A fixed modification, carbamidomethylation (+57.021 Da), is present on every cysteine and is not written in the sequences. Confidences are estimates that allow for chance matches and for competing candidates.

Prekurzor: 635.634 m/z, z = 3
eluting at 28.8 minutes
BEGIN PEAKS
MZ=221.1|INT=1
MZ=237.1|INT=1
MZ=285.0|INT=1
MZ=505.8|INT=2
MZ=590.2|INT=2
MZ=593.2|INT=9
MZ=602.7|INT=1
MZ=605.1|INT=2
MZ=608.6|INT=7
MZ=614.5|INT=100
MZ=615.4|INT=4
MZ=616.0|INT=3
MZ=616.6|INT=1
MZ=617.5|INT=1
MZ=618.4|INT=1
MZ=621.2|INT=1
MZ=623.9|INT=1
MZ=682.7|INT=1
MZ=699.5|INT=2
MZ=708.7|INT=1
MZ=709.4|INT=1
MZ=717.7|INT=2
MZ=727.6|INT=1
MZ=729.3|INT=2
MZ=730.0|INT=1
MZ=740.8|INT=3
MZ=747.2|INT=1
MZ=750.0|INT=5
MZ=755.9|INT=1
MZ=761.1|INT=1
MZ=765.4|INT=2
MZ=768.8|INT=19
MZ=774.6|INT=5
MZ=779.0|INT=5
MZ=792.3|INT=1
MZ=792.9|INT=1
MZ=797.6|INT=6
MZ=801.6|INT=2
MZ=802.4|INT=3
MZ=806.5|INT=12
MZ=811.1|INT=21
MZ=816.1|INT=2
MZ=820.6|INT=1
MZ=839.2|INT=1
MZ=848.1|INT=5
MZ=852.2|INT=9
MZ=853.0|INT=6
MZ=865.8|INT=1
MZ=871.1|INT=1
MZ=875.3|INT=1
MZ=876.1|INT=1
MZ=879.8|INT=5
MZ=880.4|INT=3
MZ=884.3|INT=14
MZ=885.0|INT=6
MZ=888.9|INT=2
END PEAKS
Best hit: HM[Oxidation]YGM[Oxidation]NERQFATLFK
Confidence: near certain
Mods: oxidation on M2 and oxidation on M5
Calculated mass: 1903.8709 Da
Explained intensity: 19%
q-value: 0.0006
Taxon: Trichococcus patagoniensis
Observed mass: 1903.880 Da
Order not shown by the fragments: Y3-T12
Assigned peaks:
811.1	y13(2+)
884.3	y14(2+)
750.0	b12(2+)
806.5	b13(2+)
879.8	b14(2+)

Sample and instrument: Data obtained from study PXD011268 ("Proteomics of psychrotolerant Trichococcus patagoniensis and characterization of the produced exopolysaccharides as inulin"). This one is from Trichococcus patagoniensis. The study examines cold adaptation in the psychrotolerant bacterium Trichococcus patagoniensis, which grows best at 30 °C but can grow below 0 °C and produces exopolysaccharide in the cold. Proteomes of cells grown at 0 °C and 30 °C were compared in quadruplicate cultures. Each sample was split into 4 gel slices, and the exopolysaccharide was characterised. Sample details: strain: DSM 18806T; material: cells; treatment: growth at 0 °C; extract: French press lysate, in-gel tryptic digest; fraction: gel slice d. The protease here was trypsin. The spectra come from LTQ Orbitrap, and fragmentation was by CID. MS2 resolution: low (0.5 m/z tolerance).